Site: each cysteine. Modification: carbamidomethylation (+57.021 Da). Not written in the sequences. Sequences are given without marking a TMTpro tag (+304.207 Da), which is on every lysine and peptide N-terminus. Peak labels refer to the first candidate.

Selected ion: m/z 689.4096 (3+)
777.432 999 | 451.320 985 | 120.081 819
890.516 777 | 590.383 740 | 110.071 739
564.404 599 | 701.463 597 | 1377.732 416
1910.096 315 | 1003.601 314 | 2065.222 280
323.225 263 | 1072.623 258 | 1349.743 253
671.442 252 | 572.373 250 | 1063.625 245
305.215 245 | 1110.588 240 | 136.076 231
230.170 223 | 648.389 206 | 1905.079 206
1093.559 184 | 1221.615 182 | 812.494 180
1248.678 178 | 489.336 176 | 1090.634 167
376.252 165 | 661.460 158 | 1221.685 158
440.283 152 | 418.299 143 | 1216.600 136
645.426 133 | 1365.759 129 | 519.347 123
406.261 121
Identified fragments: 110.071 (immonium H) | 120.081 (immonium F) | 305.215 (intact tag) | 406.261 (b(1)) | 451.320 (y(1)) | 519.347 (b(2)) | 564.404 (y(2)) | 648.389 (b(3)) | 701.463 (y(3)) | 777.432 (b(4)) | 812.494 (y(4)-NH3) | 890.516 (b(5)) | 1003.601 (b(6)) | 1063.625 (y(6)) | 1072.623 (b(7)-H2O) | 1090.634 (b(7)) | 1365.759 (b(9))
Peptide: TIEEIISFQHLK, 99%
Mods: only the fixed ones; Calculated monoisotopic mass: 2065.2069 Da; Precursor mass error: +0.0 ppm; Bonds covered: 10 of 11; Protein: Volume-regulated anion channel subunit LRRC8D (Lrrc8d, Q5U308); Residues: 672-683; Taxon: Rattus norvegicus

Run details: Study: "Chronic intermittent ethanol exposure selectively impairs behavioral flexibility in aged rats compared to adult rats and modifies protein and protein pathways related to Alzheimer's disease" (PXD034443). Material from Rattus norvegicus was analysed. Sample details: material: hippocampus; time: young adult (8 weeks old at start); tmt mix: ethanol gavage and water gavage rats; fraction: 10. For digestion, trypsin was used. Instrument = Q Exactive HF.